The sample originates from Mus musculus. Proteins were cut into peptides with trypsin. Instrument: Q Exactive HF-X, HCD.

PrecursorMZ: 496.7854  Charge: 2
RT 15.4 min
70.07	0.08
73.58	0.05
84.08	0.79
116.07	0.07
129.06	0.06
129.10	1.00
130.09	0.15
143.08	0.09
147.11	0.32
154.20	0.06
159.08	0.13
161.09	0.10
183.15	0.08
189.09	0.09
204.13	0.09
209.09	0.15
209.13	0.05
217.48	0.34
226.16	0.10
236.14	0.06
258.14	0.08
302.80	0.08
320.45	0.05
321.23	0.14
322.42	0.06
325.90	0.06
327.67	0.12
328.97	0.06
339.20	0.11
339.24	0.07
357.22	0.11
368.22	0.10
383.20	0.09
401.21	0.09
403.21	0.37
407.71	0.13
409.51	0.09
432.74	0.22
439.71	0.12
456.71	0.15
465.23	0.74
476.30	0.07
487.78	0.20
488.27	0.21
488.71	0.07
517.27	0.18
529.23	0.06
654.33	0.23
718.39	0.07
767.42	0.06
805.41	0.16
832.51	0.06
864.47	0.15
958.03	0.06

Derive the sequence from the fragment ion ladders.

Precursor m/z 496.7854, charge 2+, neutral mass 991.556 Da.

y series, reading in from the C-terminus, initial value water plus a proton (19.018):
y1 147.11: +128.09 = K
y? 517.27: +370.16 = an unresolved gap
y? 654.33: +137.06 = H
y? 767.42: +113.09 = L/I
y? 864.47: +97.05 = P
What remains between the final y ion and the whole peptide (MH+)? 128.09 = K

b fragments, read from the N-terminus, starting with one proton (1.007):
b2 226.16: +225.15 = a gap that could be K + P
b3 339.24: +113.08 = L/I
b4 476.30: +137.06 = H
b? 718.39: +242.09 = a gap that could be N + Q
Interval from the last b ion to the full peptide (MH+ less H2O): 256.16 = a gap that could be K + Q

Given the precursor mass, the b ion at 718.39 and the y ion at 147.11 break bonds that are 128.07 apart: Q

That gives KPLH<gap 242.09>QK; these steps do not settle the rest. L stands for leucine or isoleucine, which have the same mass.

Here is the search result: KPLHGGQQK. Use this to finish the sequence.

- GGQ: calculated 242.102, observed 242.09
Its calculated mass is 991.556 Da, and the precursor gives 991.556.

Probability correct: 99%
Assignments:
- 70.07: P immonium
- 84.08: K-17 immonium
- 129.10: y1-18
- 130.09: y1-17
- 147.11: y1
- 209.13: b2-17
- 226.16: b2
- 258.14: y2-17
- 321.23: b3-18
- 327.67: y6^2
- 339.24: b3
- 432.74: y8^2
- 476.30: b4
- 487.78: parent-18^2
- 488.27: parent-17^2
- 517.27: y5
- 654.33: y6
- 718.39: b7
- 767.42: y7
- 864.47: y8